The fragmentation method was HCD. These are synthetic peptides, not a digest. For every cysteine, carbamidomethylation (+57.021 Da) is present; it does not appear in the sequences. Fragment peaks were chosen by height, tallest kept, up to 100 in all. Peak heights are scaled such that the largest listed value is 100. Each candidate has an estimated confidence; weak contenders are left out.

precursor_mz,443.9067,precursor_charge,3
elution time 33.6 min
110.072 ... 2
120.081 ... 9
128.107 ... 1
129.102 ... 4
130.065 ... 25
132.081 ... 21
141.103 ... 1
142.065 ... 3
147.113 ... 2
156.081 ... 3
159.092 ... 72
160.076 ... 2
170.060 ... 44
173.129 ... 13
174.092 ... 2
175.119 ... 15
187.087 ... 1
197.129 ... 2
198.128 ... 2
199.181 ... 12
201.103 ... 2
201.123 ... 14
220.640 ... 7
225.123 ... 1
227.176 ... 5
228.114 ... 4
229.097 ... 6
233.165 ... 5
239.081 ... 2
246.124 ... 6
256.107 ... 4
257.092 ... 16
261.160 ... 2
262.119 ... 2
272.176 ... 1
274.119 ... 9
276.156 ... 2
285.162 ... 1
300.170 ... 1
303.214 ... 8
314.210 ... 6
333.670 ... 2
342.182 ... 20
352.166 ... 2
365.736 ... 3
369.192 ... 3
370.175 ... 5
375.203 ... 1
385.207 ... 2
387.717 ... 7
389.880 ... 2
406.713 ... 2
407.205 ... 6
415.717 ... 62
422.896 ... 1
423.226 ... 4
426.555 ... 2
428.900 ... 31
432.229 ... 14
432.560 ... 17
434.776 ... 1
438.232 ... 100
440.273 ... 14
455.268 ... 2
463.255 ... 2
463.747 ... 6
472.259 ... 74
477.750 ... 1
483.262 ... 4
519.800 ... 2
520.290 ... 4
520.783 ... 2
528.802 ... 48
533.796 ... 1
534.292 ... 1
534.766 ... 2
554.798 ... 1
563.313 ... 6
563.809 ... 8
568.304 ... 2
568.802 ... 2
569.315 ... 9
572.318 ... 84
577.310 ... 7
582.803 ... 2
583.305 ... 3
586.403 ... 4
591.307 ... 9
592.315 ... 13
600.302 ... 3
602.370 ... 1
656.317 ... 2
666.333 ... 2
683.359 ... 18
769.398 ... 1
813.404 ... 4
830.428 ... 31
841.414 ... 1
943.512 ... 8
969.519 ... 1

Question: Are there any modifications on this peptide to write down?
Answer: The answer is no.

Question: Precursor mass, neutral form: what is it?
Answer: The neutral mass is 1328.698 Da, from (m/z − 1.00728) × 3.

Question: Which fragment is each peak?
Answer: y1 +R 175.12, y2 +K 303.21, y3 +H 440.27, y3 2+ 220.64, y4 +E 569.32, y4 2+ 285.16, y5 +N 683.36, y5 2+ 342.18, y6 +F 830.43, y6 2+ 415.72, y7 +I 943.51, y7 2+ 472.26, y8 2+ +L 528.80, y9 2+ +S 572.32, b2 +WS 274.12, y4-H2O 2+ 276.16, y5-NH3 666.33, y5-NH3 2+ 333.67, y6-NH3 813.40, y6-H2O 2+ 406.71, y6-NH3 2+ 407.21, y7-H2O 2+ 463.26, y7-NH3 2+ 463.75, y8-H2O 2+ 519.80, y8-NH3 2+ 520.29, y9-H2O 2+ 563.31, y9-NH3 2+ 563.81, b2-H2O 256.11, b3-H2O 369.19, a2 246.12, p-NH3 3+ 438.23, SL-CO internal 173.13, LI-CO internal 199.18, SL internal 201.12, LI internal 227.18, IF-CO internal 233.17, IF internal 261.16, FN internal 262.12, SLI internal 314.21, IFN internal 375.20, immonium H 110.07, immonium F 120.08, immonium W 159.09

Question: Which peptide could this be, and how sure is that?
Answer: WSLIFNEHKR, 0.99

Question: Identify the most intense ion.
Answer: The annotation at m/z 438.232 is p-NH3 3+, which stands for the whole peptide after loss of ammonia.